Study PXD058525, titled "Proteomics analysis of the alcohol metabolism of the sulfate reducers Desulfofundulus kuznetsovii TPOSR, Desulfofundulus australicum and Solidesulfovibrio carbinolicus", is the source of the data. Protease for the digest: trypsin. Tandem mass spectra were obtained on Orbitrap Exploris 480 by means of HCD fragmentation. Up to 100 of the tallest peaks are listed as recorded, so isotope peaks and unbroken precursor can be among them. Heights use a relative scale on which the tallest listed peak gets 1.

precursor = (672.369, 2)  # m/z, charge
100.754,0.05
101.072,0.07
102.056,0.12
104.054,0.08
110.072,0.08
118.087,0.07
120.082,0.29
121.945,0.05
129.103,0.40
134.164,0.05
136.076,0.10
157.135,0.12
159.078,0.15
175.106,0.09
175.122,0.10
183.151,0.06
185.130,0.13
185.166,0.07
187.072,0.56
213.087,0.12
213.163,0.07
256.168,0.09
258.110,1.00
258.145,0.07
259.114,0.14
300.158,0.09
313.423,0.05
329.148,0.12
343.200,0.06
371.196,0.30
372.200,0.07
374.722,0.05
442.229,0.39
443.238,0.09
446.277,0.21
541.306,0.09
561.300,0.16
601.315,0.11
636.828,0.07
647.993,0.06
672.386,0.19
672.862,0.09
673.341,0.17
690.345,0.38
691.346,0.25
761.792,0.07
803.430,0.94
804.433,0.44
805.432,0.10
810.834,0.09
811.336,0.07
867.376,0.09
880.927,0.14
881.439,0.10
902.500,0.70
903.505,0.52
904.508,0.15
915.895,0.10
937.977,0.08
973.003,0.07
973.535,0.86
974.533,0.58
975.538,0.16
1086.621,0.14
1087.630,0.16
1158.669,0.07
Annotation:
- 102.056: imm E
- 157.135: int. AL-CO
- 159.078: a2
- 175.122: y1
- 185.130: int. AL
- 185.166: int. VI-CO
- 187.072: b2
- 213.163: int. VI
- 256.168: int. AAL
- 258.110: b3
- 259.114: b3 M+1
- 343.200: a4
- 371.196: b4
- 372.200: b4 M+1
- 442.229: b5
- 446.277: y4
- 541.306: b6
- 561.300: y5
- 690.345: y6
- 691.346: y6 M+1
- 803.430: y7
- 804.433: y7 M+1
- 805.432: y7 M+2
- 902.500: y8
- 903.505: y8 M+1
- 904.508: y8 M+2
- 973.535: y9
- 974.533: y9 M+1
- 975.538: y9 M+2
- 1086.621: y10
- 1087.630: y10 M+1
Rank 1: DAALAVIEDTVAR
Reliability: 0.99
Theoretical neutral mass: 1342.7092 Da; Backbone bonds with an ion: 9 of 12; Observed mass: 1342.723 Da; Order taken from the database: D1-A2, T10-A12